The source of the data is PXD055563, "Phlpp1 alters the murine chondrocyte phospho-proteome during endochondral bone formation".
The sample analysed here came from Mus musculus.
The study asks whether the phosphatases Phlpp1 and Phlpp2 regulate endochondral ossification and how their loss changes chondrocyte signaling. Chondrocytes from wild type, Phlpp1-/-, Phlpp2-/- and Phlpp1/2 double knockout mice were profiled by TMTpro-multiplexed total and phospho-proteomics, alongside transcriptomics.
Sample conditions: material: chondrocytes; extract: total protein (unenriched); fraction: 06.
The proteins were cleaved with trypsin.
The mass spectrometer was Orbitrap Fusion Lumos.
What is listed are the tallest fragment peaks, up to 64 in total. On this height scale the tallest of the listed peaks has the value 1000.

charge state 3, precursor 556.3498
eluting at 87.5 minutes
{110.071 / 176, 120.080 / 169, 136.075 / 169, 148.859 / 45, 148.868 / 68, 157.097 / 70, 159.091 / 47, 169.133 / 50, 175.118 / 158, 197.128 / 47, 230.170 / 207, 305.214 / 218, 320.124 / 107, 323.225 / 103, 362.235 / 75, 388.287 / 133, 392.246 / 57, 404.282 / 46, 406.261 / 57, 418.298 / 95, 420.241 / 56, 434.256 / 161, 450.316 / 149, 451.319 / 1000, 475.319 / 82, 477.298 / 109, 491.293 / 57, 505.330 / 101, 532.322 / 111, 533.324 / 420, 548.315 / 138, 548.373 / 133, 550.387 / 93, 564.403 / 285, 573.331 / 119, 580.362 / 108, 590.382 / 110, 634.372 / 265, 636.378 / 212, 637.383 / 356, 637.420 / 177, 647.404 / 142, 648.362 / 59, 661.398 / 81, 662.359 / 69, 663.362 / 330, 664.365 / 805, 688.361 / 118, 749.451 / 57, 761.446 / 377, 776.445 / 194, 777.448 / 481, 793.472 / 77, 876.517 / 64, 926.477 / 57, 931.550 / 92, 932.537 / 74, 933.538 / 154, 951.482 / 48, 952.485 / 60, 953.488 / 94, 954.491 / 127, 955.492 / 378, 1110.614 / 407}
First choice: [TMTpro]-TALGNLGVSVK[TMTpro] (99%)
PTMs: a TMTpro tag on the N-terminus and a TMTpro tag on K11; Precursor error: +0.1 ppm; Backbone bonds with an ion: 9 of 10; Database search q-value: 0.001; Species: Mus musculus; Stretches of unproven order: L6-G7
Peak identities:
ion	m/z
intact tag	305.214
b1	406.261
y1	451.319
b2	477.298
y2	550.387
b3	590.382
y3	637.420
b4	647.404
b5	761.446
b7	931.550
Likely co-fragmented peptide: [TMTpro]-EVMIVGVGEK[TMTpro] [z=3] - b2 533.324, y2 580.362, y3 637.383, b3 664.365, b4 777.448, y5 793.472, b5 876.517, b6 933.538